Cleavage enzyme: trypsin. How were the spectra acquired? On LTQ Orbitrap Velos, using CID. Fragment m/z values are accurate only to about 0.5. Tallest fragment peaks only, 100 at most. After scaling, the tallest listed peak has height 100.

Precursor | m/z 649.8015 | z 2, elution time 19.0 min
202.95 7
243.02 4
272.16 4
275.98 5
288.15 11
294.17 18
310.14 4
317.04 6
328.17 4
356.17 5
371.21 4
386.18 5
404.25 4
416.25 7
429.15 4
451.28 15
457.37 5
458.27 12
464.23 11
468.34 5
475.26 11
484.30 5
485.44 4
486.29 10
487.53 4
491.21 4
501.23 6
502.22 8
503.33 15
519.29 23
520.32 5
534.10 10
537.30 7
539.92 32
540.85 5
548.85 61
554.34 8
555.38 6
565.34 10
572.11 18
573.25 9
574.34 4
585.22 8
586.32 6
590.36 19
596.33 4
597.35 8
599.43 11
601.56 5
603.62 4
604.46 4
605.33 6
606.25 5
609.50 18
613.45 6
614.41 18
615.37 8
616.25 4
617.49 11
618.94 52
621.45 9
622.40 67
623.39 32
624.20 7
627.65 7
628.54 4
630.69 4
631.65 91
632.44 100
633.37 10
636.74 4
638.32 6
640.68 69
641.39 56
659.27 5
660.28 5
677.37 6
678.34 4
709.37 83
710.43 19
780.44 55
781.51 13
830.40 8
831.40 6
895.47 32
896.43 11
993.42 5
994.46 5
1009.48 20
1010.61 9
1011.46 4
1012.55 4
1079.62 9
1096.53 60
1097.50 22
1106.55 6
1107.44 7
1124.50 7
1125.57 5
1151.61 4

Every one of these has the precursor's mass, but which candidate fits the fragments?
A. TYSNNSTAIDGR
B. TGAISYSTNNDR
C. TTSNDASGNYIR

C

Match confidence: 0.99
Assigned peaks: 272.16 = b3-H2O, 288.15 = y2, 386.18 = b4-H2O, 404.25 = b4, 451.28 = y3, 491.21 = a5, 501.23 = b5-H2O, 502.22 = b5-NH3, 519.29 = b5, 520.32 = b5 isotope, 548.85 = y10 2+, 565.34 = y4, 590.36 = b6, 599.43 = y11 2+, 604.46 = y5-H2O, 605.33 = y5-NH3, 622.40 = y5, 623.39 = y5 isotope, 640.68 = precursor-H2O 2+, 659.27 = b7-H2O, 660.28 = b7-NH3, 677.37 = b7, 709.37 = y6, 710.43 = y6 isotope, 780.44 = y7, 781.51 = y7 isotope, 830.40 = b9-H2O, 895.47 = y8, 896.43 = y8 isotope, 993.42 = b10-H2O, 1009.48 = y9, 1010.61 = y9 isotope, 1011.46 = b10, 1096.53 = y10, 1097.50 = y10 isotope, 1106.55 = b11-H2O, 1107.44 = b11-NH3, 1124.50 = b11, 1125.57 = b11 isotope